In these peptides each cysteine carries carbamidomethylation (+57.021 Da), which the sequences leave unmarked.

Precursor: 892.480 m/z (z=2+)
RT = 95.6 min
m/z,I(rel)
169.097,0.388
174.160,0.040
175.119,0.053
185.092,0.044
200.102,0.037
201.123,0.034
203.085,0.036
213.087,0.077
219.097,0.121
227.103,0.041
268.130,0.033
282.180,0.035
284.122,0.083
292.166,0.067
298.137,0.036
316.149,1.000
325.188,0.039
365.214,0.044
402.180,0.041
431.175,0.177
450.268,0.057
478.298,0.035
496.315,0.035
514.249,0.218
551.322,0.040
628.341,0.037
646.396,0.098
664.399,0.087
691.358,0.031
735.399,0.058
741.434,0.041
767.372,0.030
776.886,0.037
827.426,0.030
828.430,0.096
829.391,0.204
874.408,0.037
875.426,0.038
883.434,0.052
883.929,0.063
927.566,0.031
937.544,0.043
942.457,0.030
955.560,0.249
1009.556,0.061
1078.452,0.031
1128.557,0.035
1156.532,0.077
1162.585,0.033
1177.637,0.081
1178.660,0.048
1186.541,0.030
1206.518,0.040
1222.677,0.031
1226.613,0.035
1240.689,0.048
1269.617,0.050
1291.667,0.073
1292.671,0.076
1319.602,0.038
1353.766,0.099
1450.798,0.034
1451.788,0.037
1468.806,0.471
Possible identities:
1. YKPAPLATLPSTLDPAE (0.90)
Chemical formula: C82H130N18O26; Share of listed intensity explained: 66%; Backbone bonds with an ion: 7 of 16; Protein: NADH dehydrogenase [ubiquinone] 1 beta subcomplex subunit 4 (Ndufb4, G3HAI5); Position in protein: 6-22; Neutral mass: 1782.945 Da; Cleavage: one end was not made by the enzyme
Matched peaks: y3+ (316.149), b14+ (1468.806), internal PA (169.097), b9+ (955.560), internal PSTLD (514.249), y8+ (829.391), y4+ (431.175), y2+ (219.097), b13+ (1353.766), internal DPA (284.122), internal DP (213.087), b2+ (292.166), internal PAPLA (450.268), b12+ (1240.689), internal PS (185.092), b9-H2O+ (937.544), b7+ (741.434), b14-NH3+ (1451.788), y3-H2O+ (298.137), internal APL (282.180), internal PLATL (496.315), b14-H2O+ (1450.798), b12-H2O+ (1222.677), a9+ (927.566)

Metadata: The sample was prepared from Cricetulus griseus. Recorded for this sample: strain: CHO-K1 (monoclonal antibody producing); material: cells; medium: SFM-II; treatment: temperature shift to 31 °C. The protein sample was treated with trypsin for digestion. Instrument: Orbitrap Eclipse, HCD.